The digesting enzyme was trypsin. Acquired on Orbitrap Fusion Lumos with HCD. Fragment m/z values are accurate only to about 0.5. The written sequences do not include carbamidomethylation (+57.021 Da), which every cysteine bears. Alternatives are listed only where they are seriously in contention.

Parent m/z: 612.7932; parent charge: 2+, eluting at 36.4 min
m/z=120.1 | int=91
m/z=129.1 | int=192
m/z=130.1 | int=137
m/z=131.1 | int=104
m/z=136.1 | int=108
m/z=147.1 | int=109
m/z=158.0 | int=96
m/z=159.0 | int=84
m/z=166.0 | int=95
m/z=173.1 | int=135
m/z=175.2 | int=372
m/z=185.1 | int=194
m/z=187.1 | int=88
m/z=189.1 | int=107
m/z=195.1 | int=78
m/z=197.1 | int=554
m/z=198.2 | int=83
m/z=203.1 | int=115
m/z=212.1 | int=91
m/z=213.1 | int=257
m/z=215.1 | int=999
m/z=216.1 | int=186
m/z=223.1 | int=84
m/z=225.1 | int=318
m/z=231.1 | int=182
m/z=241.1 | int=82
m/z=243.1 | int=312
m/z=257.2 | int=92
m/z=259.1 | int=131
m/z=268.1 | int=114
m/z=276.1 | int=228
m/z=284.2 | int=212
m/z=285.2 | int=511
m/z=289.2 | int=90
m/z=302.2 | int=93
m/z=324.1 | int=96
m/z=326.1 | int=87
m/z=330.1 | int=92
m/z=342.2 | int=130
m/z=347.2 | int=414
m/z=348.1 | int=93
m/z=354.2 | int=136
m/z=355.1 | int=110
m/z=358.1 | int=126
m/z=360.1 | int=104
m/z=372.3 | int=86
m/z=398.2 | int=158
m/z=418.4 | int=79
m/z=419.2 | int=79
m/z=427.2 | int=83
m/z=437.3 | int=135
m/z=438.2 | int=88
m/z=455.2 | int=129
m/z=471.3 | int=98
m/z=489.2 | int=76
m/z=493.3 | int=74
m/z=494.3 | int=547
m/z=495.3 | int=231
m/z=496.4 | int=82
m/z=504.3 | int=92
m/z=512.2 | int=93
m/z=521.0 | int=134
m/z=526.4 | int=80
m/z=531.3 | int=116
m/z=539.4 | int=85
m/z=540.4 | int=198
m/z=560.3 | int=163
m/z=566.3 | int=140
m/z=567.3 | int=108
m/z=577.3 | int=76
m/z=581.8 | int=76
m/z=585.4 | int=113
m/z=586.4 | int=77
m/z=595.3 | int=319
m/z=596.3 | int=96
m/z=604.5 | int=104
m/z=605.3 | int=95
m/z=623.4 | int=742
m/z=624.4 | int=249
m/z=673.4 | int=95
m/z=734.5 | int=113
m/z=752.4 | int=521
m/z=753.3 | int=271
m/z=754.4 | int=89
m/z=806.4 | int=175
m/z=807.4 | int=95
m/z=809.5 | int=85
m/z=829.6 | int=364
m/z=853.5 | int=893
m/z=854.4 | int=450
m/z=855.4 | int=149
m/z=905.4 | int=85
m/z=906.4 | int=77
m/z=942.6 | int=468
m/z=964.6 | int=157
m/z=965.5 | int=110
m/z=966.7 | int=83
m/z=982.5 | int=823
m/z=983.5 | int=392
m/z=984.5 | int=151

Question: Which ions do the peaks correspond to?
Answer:
| m/z | ion |
|---|---|
| 175.2 | y1 +R |
| 276.1 | y2 +T |
| 347.2 | y3 +A |
| 494.3 | y4 +F |
| 623.4 | y5 +E |
| 752.4 | y6 +E |
| 853.5 | y7 +T |
| 427.2 | y7^2 |
| 982.5 | y8 +E |
| 243.1 | b2 +EL |
| 372.3 | b3 +E |
| 418.4 | y7-H2O^2 |
| 225.1 | b2-H2O |
| 354.2 | b3-H2O |
| 455.2 | b4-H2O |
| 215.1 | a2 |
| 120.1 | F immonium |
| 495.3 | y4+i |
| 624.4 | y5+i |
| 753.3 | y6+i |
| 854.4 | y7+i |
| 983.5 | y8+i |

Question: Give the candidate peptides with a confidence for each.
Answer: ELETEEFATR
ID confidence: high
Not ruled out: none found

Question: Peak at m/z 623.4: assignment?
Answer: The peak at m/z 623.4 is y5: the last 5 residues (EFATR), charge 1+.

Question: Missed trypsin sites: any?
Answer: It has none.

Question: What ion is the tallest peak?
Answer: The peak at m/z 215.1 is a2: the first 2 residues (EL), charge 1+, minus CO.

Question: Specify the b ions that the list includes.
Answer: b2 and b3.